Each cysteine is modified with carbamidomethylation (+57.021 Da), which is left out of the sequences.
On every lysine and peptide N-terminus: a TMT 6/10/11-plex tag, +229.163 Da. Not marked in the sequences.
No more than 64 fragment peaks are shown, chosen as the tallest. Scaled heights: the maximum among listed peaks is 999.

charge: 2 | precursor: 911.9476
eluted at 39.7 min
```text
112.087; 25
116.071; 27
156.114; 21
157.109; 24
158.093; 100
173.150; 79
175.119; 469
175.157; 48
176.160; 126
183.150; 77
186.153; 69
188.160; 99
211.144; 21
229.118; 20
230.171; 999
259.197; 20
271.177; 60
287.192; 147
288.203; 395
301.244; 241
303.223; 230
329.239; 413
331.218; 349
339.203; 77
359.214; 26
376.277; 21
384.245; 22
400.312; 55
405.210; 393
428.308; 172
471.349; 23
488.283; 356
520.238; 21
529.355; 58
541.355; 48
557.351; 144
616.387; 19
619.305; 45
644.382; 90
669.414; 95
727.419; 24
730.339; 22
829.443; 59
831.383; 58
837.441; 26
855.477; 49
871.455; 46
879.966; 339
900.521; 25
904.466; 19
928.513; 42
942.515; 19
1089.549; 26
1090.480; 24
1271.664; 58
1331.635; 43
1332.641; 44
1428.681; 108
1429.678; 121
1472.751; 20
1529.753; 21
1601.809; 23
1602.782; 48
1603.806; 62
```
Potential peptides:
#1 TPLQCVM(ox)EVDTER | 99%
Modifications: oxidation on M7
Chemical formula: C72[13C]4H128N19[15N]O27S2
Calculated mass: 1821.8804 Da
Precursor error: +0.1 ppm
Bonds covered: 9 of 12
From protein: ATP-binding cassette sub-family F member 2 (Abcf2, Q99LE6)
Location: 162-174
Taxon: Mus musculus
Annotated peaks:
- immonium R-NH3, 112.087
- y1-H2O, 157.109
- y1-NH3, 158.093
- y1, 175.119
- whole tag, 230.171
- a1, 303.223
- b1, 331.218
- int(PLQ), 339.203
- y3, 405.210
- y4, 520.238
- b3, 541.355
- y5, 619.305
- b4, 669.414
- y6-H2O, 730.339
- b5, 829.443
- y7-CH4SO, 831.383
- a6, 900.521
- b6, 928.513
- y9-CH4SO, 1090.480
- y11-CH4SO, 1331.635
- y11-CH4SO 13C, 1332.641
- y12-CH4SO, 1428.681
- y12-CH4SO 13C, 1429.678

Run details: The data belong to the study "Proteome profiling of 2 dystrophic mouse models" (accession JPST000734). Biological source: Mus musculus. Experimental condition: strain: C57BL/6 background; material: tibialis anterior muscle; health: mixed: healthy and Duchenne muscular dystrophy models; time: 80 weeks of age; multiplexed genotypes: wild type, mdx, mdx52 (3 mice each); fraction: IEF fraction 31. Digestion enzyme: trypsin. Instrument: Q Exactive, HCD.